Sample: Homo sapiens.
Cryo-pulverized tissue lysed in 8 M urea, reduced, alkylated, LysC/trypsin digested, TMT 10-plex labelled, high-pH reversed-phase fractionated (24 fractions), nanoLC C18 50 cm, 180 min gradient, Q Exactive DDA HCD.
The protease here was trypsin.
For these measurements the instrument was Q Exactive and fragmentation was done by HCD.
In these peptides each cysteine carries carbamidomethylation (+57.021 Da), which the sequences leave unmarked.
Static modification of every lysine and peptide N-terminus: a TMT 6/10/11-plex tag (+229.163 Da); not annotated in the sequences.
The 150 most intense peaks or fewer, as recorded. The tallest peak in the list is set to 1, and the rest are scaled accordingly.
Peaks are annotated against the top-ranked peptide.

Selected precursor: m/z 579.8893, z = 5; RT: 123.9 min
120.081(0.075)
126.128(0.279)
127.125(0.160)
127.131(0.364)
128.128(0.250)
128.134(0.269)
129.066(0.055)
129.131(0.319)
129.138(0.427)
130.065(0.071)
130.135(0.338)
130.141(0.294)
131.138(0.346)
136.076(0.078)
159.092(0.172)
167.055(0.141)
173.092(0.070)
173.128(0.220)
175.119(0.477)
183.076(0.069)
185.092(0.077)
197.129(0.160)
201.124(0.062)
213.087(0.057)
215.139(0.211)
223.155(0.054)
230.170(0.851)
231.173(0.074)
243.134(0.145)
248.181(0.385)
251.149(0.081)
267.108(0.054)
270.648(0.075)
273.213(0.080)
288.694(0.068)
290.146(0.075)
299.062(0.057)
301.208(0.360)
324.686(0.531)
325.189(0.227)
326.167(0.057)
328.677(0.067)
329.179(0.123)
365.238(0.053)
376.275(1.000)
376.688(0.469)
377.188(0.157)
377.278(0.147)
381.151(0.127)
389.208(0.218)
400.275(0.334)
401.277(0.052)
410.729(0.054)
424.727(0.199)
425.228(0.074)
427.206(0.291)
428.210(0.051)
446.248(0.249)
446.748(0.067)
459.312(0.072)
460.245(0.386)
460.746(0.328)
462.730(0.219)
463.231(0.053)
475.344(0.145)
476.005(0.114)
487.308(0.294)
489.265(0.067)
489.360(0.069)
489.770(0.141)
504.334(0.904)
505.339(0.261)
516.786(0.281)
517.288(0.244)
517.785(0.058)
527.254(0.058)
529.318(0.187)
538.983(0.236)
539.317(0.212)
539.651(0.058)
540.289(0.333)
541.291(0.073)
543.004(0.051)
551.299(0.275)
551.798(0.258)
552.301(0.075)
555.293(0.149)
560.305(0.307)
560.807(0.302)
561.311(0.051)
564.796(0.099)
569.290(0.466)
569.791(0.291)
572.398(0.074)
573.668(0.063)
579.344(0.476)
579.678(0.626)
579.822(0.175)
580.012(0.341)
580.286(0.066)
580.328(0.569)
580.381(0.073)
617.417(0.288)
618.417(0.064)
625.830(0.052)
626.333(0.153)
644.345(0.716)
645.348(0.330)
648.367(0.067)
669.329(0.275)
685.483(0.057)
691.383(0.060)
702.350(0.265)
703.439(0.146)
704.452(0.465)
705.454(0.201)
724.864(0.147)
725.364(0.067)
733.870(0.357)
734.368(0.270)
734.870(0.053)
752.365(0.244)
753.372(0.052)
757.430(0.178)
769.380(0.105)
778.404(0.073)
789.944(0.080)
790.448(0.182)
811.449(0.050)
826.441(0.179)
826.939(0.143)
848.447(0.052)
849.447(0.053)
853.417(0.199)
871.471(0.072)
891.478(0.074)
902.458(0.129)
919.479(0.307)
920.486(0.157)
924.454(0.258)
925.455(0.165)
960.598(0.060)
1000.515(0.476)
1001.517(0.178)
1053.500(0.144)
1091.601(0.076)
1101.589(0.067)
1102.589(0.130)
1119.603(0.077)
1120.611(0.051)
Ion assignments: cleaved tag (230.170), b4 (644.345), y1 (175.119), b7 (1000.515), y6-H2O++ (376.688), b8++ (569.290), reporter (129.138), reporter (127.131), b1 (301.208), b11++ (733.870), reporter (131.138), reporter (130.135), b2 (400.275), y4 (540.289), b4 isotope (645.348), reporter (129.131), reporter (130.141), b8++ isotope (569.791), y3 (427.206), reporter (126.128), y5 (669.329), b11++ isotope (734.368), reporter (128.134), y8-CH4SO (924.454), reporter (128.128), y6-H2O (752.365), y7-CH4SO (853.417), b3 (529.318), b7 isotope (1001.517), b5 (757.430), y8-CH4SO isotope (925.455), reporter (127.125), y6-H2O++ isotope (377.188), b4-H2O (626.333), b11-H2O++ (724.864), y9-CH4SO (1053.500), int. NEH (381.151), a1 (273.213), y4++ (270.648), y2 (290.146), cleaved tag isotope (231.173), y4 isotope (541.291), b6 (871.471), b11-H2O++ isotope (725.364), y5-H2O++ (326.167), b11++ 2nd isotope (734.870), b2 isotope (401.277), b9++ (625.830), y6-H2O isotope (753.372), y3 isotope (428.210)
Top candidate: AVEDINEHITDAQLEAM(ox)TELHDR (90%)
Modifications: oxidation on M17
Elemental formula: C118[13C]4H196N33[15N]O45S
Calculated mass: 2894.3919 Da
Explained intensity: 42%
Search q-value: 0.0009
Protein's organism: Homo sapiens
Order not shown by the fragments: T10-D11, A12-T18
Probably co-isolated: RFDEAALSIQK, 3+, precursor 579.34. Ions: y1 (376.275), y2 (504.334), y3 (617.417), b3 (648.367), y4 (704.452), b5 (848.447), b6 (919.479), b8 (1119.603)